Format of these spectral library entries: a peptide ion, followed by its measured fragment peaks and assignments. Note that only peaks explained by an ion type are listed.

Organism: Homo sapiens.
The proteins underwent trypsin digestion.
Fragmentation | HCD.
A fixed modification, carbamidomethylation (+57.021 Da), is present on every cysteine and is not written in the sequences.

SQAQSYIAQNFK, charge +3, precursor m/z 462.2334
[
120.081:2 <imm F>
129.102:3 <y1-18>
136.076:49 <imm Y>
147.113:3 <y1>
157.133:2 <internal IA-28>
185.129:2 <internal IA>
200.103:8 <internal QA>
216.098:13 <b2>
243.110:2 <internal QN>
269.124:3 <b3-18>
287.135:8 <b3>
294.181:4 <y2>
304.163:8 <y5(2+)>
314.146:3 <internal AQN>
360.706:9 <y6(2+)>
391.196:4 <y3-17>
398.170:3 <b4-17>
408.224:11 <y3>
415.196:6 <b4>
484.217:13 <b5-18>
502.227:20 <b5>
518.274:3 <y4-18>
536.286:15 <y4>
590.294:4 <y5-17>
607.320:100 <y5>
637.298:2 <a6>
647.278:12 <b6-18>
648.268:7 <b6-17>
665.290:17 <b6>
720.404:48 <y6>
883.465:3 <y7>
970.501:3 <y8>
]
Confidence in the match: 0.99